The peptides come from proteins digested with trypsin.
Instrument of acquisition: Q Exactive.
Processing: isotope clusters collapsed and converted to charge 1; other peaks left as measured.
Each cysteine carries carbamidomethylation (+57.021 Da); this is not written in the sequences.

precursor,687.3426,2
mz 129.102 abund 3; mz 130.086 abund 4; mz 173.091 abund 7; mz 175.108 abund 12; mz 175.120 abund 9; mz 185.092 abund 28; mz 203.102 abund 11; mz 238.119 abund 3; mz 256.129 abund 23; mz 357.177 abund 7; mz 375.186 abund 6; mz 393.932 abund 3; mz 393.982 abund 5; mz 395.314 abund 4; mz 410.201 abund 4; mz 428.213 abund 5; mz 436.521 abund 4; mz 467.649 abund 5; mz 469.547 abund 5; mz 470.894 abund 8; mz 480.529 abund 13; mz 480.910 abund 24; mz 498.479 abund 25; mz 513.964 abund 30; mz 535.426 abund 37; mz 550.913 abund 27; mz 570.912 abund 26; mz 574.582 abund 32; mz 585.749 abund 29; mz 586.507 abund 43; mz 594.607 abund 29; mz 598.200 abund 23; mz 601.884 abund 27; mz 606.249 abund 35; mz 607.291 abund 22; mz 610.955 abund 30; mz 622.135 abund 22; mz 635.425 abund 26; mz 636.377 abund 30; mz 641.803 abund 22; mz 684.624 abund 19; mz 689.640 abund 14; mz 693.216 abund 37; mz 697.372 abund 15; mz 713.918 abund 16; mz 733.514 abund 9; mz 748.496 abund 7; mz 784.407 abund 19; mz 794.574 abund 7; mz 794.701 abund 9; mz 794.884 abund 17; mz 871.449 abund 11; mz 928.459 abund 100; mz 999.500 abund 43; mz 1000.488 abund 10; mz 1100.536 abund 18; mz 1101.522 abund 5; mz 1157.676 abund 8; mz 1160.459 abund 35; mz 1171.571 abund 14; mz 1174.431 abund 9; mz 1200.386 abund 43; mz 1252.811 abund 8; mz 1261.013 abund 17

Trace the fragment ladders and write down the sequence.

Charge 2+ and m/z 687.3426 put the neutral mass of the precursor at 1372.671 Da.

Series: y; read from: C-terminus; start: water plus a proton (19.018):
y1 175.120: +156.102 = R
y? 697.372: +522.252 = residues not identified by this step
y? 784.407: +87.035 = S
y? 871.449: +87.042 = S
y? 928.459: +57.010 = G
y? 999.500: +71.041 = A
y? 1100.536: +101.036 = T
y? 1171.571: +71.035 = A
Step from the final y ion to the whole peptide (MH+): 202.11 = a mass that would fit T + T

b ions, from the N-terminus, starting at a proton (1.007):
b2 203.102: +202.095 = a mass that would fit A + M, or T + T
b4 375.186: +172.084 = a mass that would fit A + T

So far the sequence reads {202.095}ATAGSS{522.252}R, with masses in place of the unread parts.

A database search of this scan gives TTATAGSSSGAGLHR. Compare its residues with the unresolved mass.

202.095 = TT (calculated 202.095)
522.252 = SGAGLH (calculated 522.255)
Whole peptide: calculated 1372.670 Da, measured 1372.671.

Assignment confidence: almost certain
Interpreted peaks: 175.120 -> y1, 697.372 -> y7, 784.407 -> y8, 871.449 -> y9, 928.459 -> y10, 999.500 -> y11, 1100.536 -> y12, 1171.571 -> y13, 203.102 -> b2, 375.186 -> b4, 185.092 -> b2-H2O, 256.129 -> b3-H2O, 357.177 -> b4-H2O, 428.213 -> b5-H2O, 175.108 -> a2